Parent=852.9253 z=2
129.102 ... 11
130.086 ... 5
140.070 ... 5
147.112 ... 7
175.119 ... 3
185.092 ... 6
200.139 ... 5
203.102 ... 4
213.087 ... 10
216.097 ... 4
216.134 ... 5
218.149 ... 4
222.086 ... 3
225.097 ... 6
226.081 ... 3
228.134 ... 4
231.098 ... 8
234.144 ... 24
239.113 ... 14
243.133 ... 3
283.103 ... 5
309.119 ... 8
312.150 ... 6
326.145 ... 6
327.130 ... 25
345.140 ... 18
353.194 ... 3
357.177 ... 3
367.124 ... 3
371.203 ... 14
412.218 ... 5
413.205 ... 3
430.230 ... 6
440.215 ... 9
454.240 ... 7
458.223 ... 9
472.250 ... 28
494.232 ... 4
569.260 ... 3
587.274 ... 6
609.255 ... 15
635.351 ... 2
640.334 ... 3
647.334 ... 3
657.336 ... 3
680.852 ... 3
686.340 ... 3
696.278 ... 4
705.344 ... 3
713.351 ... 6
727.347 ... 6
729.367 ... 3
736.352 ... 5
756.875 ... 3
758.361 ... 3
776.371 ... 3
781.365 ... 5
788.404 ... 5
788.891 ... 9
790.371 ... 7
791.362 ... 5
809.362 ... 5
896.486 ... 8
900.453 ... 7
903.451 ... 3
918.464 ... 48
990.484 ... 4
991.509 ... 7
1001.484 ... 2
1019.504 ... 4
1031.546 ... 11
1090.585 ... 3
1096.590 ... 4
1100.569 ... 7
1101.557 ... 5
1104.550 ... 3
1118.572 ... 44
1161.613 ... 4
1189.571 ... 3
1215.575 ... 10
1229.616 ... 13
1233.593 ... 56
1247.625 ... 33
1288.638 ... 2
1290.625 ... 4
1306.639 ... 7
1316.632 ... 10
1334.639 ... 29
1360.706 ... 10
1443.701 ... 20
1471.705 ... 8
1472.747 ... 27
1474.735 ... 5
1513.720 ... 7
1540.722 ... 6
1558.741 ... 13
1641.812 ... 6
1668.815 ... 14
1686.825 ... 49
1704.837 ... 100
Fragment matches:
  147.11 y1
  234.14 y2
  371.20 y3
  472.25 y4
  587.27 y5
  686.34 y6
  896.49 y8
  1096.59 y10
  1247.63 y11
  1360.71 y12
  680.85 y12^2
  1474.74 y13
  788.40 y14^2
  231.10 b2
  345.14 b3
  458.22 b4
  609.26 b5
  696.28 b6
  809.36 b7
  1019.50 b9
  1118.57 b10
  1233.59 b11
  1334.64 b12
  1471.71 b13
  736.35 b13^2
  1558.74 b14
  129.10 y1-H2O
  130.09 y1-NH3
  216.13 y2-H2O
  353.19 y3-H2O
  454.24 y4-H2O
  569.26 y5-H2O
  1229.62 y11-H2O
  729.37 y13-NH3^2
  213.09 b2-H2O
  327.13 b3-H2O
  440.22 b4-H2O
  791.36 b7-H2O
  1001.48 b9-H2O
  1100.57 b10-H2O
  1101.56 b10-NH3
  1215.58 b11-H2O
  1316.63 b12-H2O
  727.35 b13-H2O^2
  1540.72 b14-H2O
  203.10 a2
  430.23 a4
  781.37 a7
  991.51 a9
  1306.64 a12
  1443.70 a13
  1704.84 prec
  200.14 NL-CO internal
  216.10 TN internal
  225.10 HS internal
  228.13 NL internal
  239.11 TH internal
  326.15 THS internal
Candidates:
- ETNLESLPLVDTHSK + a sodium ion in place of a proton (+21.982 Da) (site open) | very likely
Protein match: Vimentin (Vim, P31000); Location: 425-439; Protein's organism: Rattus norvegicus; Neutral mass: 1703.836 Da

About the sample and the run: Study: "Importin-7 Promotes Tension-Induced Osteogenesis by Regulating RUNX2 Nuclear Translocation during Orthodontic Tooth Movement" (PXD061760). Sample origin: Rattus norvegicus. Sample conditions: material: bone marrow mesenchymal stem cells (lysate); pull-down: anti-IPO7 antibody; extract: immunoprecipitate. Protease for the digest: trypsin. Mass spectrometer used: Q Exactive. Processing: isotope clusters collapsed and converted to charge 1; other peaks left as measured.